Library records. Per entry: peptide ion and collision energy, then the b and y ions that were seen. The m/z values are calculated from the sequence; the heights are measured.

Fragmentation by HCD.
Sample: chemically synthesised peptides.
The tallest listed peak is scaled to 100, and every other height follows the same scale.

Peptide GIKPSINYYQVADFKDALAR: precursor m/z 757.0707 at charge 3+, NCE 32
    171.113 / 12 "b(2)"
    175.119 / 19 "y(1)"
    242.150 / 5 "b(5) 2+"
    246.156 / 9 "y(2)"
    299.208 / 4 "b(3)"
    337.203 / 9 "y(6) 2+"
    355.713 / 2 "b(7) 2+"
    359.240 / 3 "y(3)"
    410.737 / 28 "y(7) 2+"
    430.277 / 49 "y(4)"
    437.245 / 10 "b(8) 2+"
    468.251 / 7 "y(8) 2+"
    503.769 / 21 "y(9) 2+"
    518.777 / 8 "b(9) 2+"
    545.304 / 47 "y(5)"
    553.304 / 18 "y(10) 2+"
    582.806 / 13 "b(10) 2+"
    617.333 / 4 "y(11) 2+"
    632.340 / 4 "b(11) 2+"
    673.399 / 31 "y(6)"
    698.865 / 10 "y(12) 2+"
    710.420 / 33 "b(7)"
    725.372 / 3 "b(13) 2+"
    780.396 / 6 "y(13) 2+"
    820.468 / 45 "y(7)"
    837.418 / 7 "y(14) 2+"
    873.483 / 60 "b(8)"
    920.467 / 8 "b(16) 2+"
    935.495 / 61 "y(8)"
    1006.532 / 100 "y(9)"
    1036.546 / 29 "b(9)"
    1105.600 / 50 "y(10)"
    1106.592 / 30 "y(19) 2+"
    1164.605 / 20 "b(10)"
    1233.659 / 31 "y(11)"
    1263.673 / 5 "b(11)"
    1396.722 / 15 "y(12)"
    1449.737 / 4 "b(13)"
    1559.785 / 3 "y(13)"

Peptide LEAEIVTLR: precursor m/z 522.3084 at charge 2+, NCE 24
    175.119 / 3 "y(1)"
    243.134 / 100 "b(2)"
    244.663 / 1 "y(4) 2+"
    288.203 / 4 "y(2)"
    301.205 / 1 "y(5) 2+"
    314.171 / 21 "b(3)"
    365.727 / 1 "y(6) 2+"
    389.251 / 17 "y(3)"
    401.245 / 4 "y(7) 2+"
    443.214 / 15 "b(4)"
    465.766 / 2 "y(8) 2+"
    488.319 / 33 "y(4)"
    556.298 / 5 "b(5)"
    601.403 / 25 "y(5)"
    655.366 / 2 "b(6)"
    730.446 / 18 "y(6)"
    756.414 / 1 "b(7)"
    801.483 / 81 "y(7)"
    869.498 / 1 "b(8)"
    930.525 / 9 "y(8)"

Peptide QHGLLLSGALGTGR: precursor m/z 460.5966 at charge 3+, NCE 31
    175.119 / 4 "y(1)"
    232.140 / 3 "y(2)"
    252.150 / 5 "y(5) 2+"
    266.125 / 3 "b(2)"
    323.146 / 3 "b(3)"
    331.703 / 2 "b(6) 2+"
    333.188 / 11 "y(3)"
    375.219 / 1 "b(7) 2+"
    390.210 / 100 "y(4)"
    403.730 / 2 "b(8) 2+"
    436.230 / 7 "b(4)"
    439.248 / 1 "b(9) 2+"
    503.294 / 41 "y(5)"
    549.314 / 21 "b(5)"
    574.331 / 9 "y(6)"
    631.352 / 20 "y(7)"
    662.398 / 10 "b(6)"
    718.384 / 23 "y(8)"
    749.430 / 2 "b(7)"
    806.452 / 11 "b(8)"
    831.468 / 2 "y(9)"
    877.489 / 16 "b(9)"

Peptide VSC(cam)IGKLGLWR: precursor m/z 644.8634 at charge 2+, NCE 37
    175.119 / 35 "y(1)"
    187.108 / 4 "b(2)"
    347.138 / 13 "b(3)"
    361.198 / 5 "y(2)"
    474.282 / 11 "y(3)"
    531.304 / 32 "y(4)"
    551.813 / 8 "y(9) 2+"
    595.329 / 24 "y(10) 2+"
    644.388 / 57 "y(5)"
    645.339 / 94 "b(6)"
    772.483 / 14 "y(6)"
    829.504 / 100 "y(7)"
    942.588 / 38 "y(8)"
    1102.619 / 16 "y(9)"
    1189.651 / 7 "y(10)"